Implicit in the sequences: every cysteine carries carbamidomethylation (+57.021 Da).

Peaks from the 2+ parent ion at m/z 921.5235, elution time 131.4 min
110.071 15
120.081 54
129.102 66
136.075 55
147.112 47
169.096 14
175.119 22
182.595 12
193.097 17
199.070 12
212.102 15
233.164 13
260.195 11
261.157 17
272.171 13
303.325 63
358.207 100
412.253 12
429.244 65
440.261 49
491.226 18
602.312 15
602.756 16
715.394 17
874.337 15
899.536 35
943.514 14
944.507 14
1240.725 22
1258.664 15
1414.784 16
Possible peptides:
1. KSESGIIIDPIFIAPNK - fairly confident
Theoretical neutral mass: 1841.0299 Da
Precursor mass error: +1.4 ppm
Intensity explained: 55%
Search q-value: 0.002
Observed mass: 1841.032 Da
Fragment annotation:
- immonium F, 120.08
- y1-H2O+, 129.10
- y1+, 147.11
- internal-AP, 169.10
- internal-PN, 212.10
- y2+, 261.16
- y3+, 358.21
- y4+, 429.24
- b6+, 602.31
- b7+, 715.39
- y8+, 899.54
- b9+, 943.51
- y11+, 1240.73

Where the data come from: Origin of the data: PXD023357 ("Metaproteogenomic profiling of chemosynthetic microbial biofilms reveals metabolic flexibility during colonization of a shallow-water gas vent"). Sample conditions: organism: microbial mat metagenome (Epsilon- and Gammaproteobacteria); material: filamentous microbial biofilm; setting: shallow-water marine gas vent, about 3 m depth; extract: total protein, Laemmli buffer and urea, in-gel trypsin digest; method: label-free nanoLC-MS/MS, C18, Q Exactive HF, data-dependent acquisition. Protein cleavage by trypsin.